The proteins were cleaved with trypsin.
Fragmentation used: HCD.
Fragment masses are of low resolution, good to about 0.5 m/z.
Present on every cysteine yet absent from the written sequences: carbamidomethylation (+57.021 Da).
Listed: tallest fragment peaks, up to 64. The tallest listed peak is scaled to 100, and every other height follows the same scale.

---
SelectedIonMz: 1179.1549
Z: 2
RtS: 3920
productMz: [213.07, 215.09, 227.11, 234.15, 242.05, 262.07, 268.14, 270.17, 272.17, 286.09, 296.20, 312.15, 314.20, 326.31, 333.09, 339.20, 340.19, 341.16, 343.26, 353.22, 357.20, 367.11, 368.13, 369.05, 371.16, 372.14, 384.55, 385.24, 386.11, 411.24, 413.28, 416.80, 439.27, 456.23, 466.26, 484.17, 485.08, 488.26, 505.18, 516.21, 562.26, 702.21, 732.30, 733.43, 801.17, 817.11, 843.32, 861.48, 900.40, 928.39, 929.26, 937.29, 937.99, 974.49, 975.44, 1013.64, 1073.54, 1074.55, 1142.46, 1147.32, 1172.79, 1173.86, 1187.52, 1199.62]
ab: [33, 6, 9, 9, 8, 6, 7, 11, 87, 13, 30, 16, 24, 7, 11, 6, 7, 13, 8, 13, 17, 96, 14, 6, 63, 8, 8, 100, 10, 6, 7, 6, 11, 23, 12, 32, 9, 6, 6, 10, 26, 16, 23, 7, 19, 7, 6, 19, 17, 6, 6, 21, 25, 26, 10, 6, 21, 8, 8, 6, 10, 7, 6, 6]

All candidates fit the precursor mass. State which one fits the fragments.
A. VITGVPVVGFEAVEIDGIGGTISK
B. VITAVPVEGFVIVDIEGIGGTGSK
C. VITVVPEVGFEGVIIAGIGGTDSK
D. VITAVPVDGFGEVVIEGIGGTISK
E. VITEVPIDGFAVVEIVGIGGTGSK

Pick D, VITAVPVDGFGEVVIEGIGGTISK. Counting the matched b and y ions gives 8 for A, 8 for B, 7 for C, 13 for D and 5 for E.

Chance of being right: 99%
Identified fragments: b2 at 213.07 | y2 at 234.15 | a3 at 286.09 | b3-H2O at 296.20 | b3 at 314.20 | a4 at 357.20 | b4-H2O at 367.11 | b4-H2O 13C at 368.13 | b4 at 385.24 | b4 13C at 386.11 | a5 at 456.23 | b5-H2O at 466.26 | b5 at 484.17 | b5 13C at 485.08 | y5-NH3 at 488.26 | y5 at 505.18 | y6 at 562.26 | y8 at 732.30 | y8 13C at 733.43 | y9-H2O at 843.32 | y9 at 861.48 | y19-H2O++ at 928.39 | y19++ at 937.99 | y10 at 974.49 | y10 13C at 975.44 | y21-H2O++ at 1013.64 | y11 at 1073.54 | y11 13C at 1074.55